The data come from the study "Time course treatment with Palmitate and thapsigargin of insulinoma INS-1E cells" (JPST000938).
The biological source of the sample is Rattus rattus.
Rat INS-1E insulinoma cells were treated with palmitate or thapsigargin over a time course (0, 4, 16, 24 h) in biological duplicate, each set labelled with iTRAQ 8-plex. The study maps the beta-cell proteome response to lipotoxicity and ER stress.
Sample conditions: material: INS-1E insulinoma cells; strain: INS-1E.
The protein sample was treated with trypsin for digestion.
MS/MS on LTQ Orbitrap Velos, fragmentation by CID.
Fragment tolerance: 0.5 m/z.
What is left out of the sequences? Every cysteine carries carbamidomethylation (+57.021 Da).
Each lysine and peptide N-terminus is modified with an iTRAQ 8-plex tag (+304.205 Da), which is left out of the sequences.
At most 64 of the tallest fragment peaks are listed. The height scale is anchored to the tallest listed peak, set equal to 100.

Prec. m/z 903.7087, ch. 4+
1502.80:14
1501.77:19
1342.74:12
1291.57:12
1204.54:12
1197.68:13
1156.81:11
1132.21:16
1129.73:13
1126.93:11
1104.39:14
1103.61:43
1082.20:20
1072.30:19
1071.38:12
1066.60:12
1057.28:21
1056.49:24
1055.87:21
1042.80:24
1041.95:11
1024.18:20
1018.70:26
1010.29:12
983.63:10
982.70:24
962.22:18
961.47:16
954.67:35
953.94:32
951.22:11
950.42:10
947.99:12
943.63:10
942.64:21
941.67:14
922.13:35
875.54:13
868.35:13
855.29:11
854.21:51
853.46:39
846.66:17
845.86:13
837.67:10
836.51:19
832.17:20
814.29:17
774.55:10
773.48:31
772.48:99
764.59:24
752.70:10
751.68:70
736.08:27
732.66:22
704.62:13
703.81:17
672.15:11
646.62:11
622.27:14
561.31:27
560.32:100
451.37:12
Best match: FLRDTEM(ox)EQGYTDGFPISKPDGISQR
Est. probability: 99%
Modified residues: oxidation on M7
Elemental formula: C144[13C]14H247N41[15N]2O51S
Mass error: -3.6 ppm
Explained intensity: 47%
Bonds covered: 12 of 25
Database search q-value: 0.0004
Observed mass: 3610.806 Da
Order taken from the database: F1-D4, T5-E6, M7-E8, T12-D13, P16-I17, S18-K19, P20-D21, G22-R26
Matched peaks: 560.32 = y5; 561.31 = y5 isotope; 646.62 = y9++; 672.15 = b8++; 736.08 = b9++; 751.68 = y11++ or y18-H2O+++; 764.59 = b10++; 772.48 = y7; 773.48 = y7 isotope; 836.51 = b4; 837.67 = b4 isotope; 845.86 = b11++; 853.46 = y13++; 953.94 = b13++; 961.47 = y15++; 982.70 = b14++; 1055.87 = b15++; 1066.60 = b6; 1204.54 = b18++ or y8; 1291.57 = y9; 1342.74 = b8; 1501.77 = y11; 1502.80 = y11 isotope